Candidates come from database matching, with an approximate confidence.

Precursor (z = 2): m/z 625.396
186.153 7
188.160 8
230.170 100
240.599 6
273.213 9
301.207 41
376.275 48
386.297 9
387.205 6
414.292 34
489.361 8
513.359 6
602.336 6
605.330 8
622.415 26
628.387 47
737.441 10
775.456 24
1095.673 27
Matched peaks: 376.275 y1, 622.415 y3, 737.441 y4, 301.207 b1, 414.292 b2, 513.359 b3, 628.387 b4, 775.456 b5, 273.213 a1, 386.297 a2, 230.170 intact tag
Rank 1: [TMT6plex]-AIVDFVK[TMT6plex] - secure
Theoretical neutral mass: 1248.7848 Da; Intensity explained: 82%; Backbone bonds with an ion: 6 of 6; Protein's organism: Danio rerio; Precursor neutral mass: 1248.777 Da

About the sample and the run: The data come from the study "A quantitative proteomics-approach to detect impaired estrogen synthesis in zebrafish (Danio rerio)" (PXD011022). The sample is from Danio rerio. Sample conditions: material: testis; time: 21 days exposure. Proteins were cut into peptides with trypsin. Instrument of acquisition: Q Exactive.